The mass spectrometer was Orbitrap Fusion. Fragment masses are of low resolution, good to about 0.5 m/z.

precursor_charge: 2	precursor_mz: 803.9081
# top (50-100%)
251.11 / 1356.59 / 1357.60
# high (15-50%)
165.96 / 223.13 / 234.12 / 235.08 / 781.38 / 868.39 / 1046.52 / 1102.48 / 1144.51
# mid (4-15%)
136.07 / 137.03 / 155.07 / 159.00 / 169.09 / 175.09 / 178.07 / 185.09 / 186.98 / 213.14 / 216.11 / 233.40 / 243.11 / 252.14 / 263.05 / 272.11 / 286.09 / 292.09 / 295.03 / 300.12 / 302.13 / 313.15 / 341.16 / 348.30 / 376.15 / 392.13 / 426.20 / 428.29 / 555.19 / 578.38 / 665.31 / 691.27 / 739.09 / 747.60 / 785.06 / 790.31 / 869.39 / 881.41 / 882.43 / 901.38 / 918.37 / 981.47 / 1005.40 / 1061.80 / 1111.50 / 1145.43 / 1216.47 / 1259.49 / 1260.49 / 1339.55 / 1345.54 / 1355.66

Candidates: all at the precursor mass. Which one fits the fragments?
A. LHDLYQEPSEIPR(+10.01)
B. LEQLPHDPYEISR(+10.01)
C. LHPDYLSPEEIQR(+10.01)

Candidate C: LHPDYLSPEEIQR(+10.01).

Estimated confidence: 99%
Fragment matches:
| m/z | ion |
|---|---|
| 185.09 | y1 |
| 313.15 | y2 |
| 426.20 | y3 |
| 555.19 | y4 |
| 781.38 | y6 |
| 868.39 | y7 |
| 981.47 | y8 |
| 1144.51 | y9 |
| 1259.49 | y10 |
| 1356.59 | y11 |
| 251.11 | b2 |
| 348.30 | b3 |
| 295.03 | y2-H2O |
| 1339.55 | y11-NH3 |
| 223.13 | a2 |
| 136.07 | Imm-Y |
| 869.39 | y7 13C |
| 1145.43 | y9 13C |
| 1260.49 | y10 13C |
| 1357.60 | y11 13C |